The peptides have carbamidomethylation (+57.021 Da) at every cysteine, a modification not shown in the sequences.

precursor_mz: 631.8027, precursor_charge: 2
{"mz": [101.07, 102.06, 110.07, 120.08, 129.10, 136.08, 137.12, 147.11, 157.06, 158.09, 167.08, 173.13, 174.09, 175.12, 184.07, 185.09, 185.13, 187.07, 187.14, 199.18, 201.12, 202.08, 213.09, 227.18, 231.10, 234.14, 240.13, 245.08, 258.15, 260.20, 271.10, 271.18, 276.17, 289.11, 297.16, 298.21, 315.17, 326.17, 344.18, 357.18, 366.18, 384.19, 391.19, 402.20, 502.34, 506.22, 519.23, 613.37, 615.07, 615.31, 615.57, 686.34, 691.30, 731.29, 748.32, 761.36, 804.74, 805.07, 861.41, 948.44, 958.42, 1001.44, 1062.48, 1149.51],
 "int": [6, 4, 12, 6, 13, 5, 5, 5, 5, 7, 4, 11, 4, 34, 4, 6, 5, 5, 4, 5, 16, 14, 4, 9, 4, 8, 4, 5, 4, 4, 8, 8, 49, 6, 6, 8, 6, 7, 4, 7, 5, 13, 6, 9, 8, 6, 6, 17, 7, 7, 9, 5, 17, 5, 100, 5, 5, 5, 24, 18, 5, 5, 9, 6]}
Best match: LSNSLGGQDDTR [99%]
Explained intensity: 62%
Protein match: SH3 and PX domain-containing protein 2B (SH3PXD2B, A1X283)
Protein positions: 808-819
Precursor neutral mass: 1261.591 Da
Labelled peaks: 101.07: immonium Q, 158.09: y1-NH3+, 173.13: a2+, 174.09: internal-SN-CO, 175.12: y1+, 184.07: internal-SN-H2O, 201.12: b2+, 202.08: internal-SN, 240.13: internal-SLG-H2O, 258.15: internal-SLG, 271.10: internal-SNS-H2O, 276.17: y2+, 289.11: internal-SNS, 297.16: b3-H2O+, 315.17: b3+, 384.19: b4-H2O+, 391.19: y3+, 402.20: b4+, 506.22: y4+, 691.30: y6+, 731.29: y7-NH3+, 748.32: y7+, 861.41: y8+, 948.44: y9+, 1062.48: y10+, 1149.51: y11+

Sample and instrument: Source organism: Homo sapiens. Experimental condition: strain: SH-SY5Y; material: cells; genotype: tetracycline-inducible TrkA expression, induced; treatment: NGF, unstimulated control (SILAC mix); method: Q Exactive, triple SILAC labelling; extract: whole proteome, fractionated; silac time points: 0, 24, 48 h; fraction: F3. The method of fragmentation was HCD.